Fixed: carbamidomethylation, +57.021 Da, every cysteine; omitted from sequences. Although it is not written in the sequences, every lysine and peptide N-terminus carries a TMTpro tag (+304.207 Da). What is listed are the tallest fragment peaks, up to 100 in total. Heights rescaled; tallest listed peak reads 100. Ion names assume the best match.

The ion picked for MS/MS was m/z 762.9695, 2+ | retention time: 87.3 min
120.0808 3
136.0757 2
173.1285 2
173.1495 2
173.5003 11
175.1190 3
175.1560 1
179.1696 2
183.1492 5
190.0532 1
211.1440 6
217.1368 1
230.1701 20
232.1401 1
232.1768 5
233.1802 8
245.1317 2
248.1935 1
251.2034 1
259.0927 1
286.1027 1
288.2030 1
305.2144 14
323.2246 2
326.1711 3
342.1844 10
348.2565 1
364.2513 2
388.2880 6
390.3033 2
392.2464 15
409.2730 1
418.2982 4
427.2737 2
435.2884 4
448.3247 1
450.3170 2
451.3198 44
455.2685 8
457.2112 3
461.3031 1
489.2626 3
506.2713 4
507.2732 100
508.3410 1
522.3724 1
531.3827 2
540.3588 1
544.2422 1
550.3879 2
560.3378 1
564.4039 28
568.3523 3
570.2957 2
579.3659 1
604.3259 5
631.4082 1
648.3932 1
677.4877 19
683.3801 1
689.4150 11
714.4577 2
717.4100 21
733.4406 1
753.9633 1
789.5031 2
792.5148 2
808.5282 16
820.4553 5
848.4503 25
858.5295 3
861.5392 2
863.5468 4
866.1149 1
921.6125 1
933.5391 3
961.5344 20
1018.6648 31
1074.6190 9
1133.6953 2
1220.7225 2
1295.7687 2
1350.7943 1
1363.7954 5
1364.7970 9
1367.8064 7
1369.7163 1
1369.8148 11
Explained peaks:
451.3198: y1
564.4039: y2
677.4877: y3
808.5282: y4
921.6125: y5
1018.6648: y6
1133.6953: y7
392.2464: b1
507.2732: b2
604.3259: b3
717.4100: b4
848.4503: b5
961.5344: b6
1074.6190: b7
489.2626: b2-H2O
364.2513: a1
689.4150: a4
820.4553: a5
933.5391: a6
753.9633: p-H2O^2
183.1492: int(PI-CO)
211.1440: int(PI)
217.1368: int(IM-CO)
245.1317: int(IM)
326.1711: int(DPI)
342.1844: int(PIM)
455.2685: int(PIML)
457.2112: int(DPIM)
568.3523: int(PIMLL)
305.2144: tag ion
Sequence: SDPIMLLK (almost certain, 99%)
Modified residues: only the fixed ones; Mass error: +0.1 ppm; Intensity explained: 71%; Bonds covered: 7 of 7; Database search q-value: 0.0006

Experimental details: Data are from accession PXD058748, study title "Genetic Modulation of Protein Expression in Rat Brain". Sample from Rattus norvegicus. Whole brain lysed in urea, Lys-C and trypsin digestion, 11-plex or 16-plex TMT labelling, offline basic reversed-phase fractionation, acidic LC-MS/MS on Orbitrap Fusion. Conditions of this sample: material: whole brain. Proteolytic enzyme: trypsin. Mass spectrometer: Orbitrap Fusion. Fragmentation method: HCD.